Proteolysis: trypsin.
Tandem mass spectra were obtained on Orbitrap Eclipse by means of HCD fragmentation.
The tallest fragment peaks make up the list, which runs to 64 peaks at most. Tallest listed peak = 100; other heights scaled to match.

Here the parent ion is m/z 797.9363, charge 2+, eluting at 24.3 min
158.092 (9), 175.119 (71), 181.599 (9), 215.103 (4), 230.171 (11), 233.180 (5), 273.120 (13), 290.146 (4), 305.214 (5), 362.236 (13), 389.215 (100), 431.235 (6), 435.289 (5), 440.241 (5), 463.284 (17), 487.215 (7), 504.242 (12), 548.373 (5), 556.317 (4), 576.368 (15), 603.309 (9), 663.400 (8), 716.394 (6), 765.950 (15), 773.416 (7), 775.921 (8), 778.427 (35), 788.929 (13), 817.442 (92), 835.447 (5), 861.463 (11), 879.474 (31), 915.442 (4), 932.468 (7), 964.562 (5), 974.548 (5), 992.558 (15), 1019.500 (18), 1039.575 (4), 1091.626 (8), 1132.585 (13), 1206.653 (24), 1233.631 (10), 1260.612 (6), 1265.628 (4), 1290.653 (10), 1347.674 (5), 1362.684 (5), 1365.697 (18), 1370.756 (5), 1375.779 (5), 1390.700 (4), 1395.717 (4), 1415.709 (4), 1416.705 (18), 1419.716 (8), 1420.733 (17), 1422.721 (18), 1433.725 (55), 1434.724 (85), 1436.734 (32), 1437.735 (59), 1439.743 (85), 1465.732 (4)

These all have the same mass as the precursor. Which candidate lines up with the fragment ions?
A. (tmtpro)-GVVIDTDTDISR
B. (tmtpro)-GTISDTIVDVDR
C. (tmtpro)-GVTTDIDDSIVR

The answer is B.

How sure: confident
Identified fragments: y1-NH3 = 158.09, y1 = 175.12, int(VD) = 215.10, y2-NH3 = 273.12, y2 = 290.15, whole tag = 305.21, b1 = 362.24, y3 = 389.22, a2 = 435.29, b2 = 463.28, y4-NH3 = 487.22, y4 = 504.24, a3 = 548.37, b3 = 576.37, y5 = 603.31, b4 = 663.40, y6 = 716.39, b5 = 778.43, precursor-H2O²⁺ = 788.93, y7 = 817.44, b6-H2O = 861.46, b6 = 879.47, y8-NH3 = 915.44, y8 = 932.47, a7 = 964.56, b7-H2O = 974.55, b7 = 992.56, y9 = 1019.50, b8 = 1091.63, y10 = 1132.59, b9 = 1206.65, y11 = 1233.63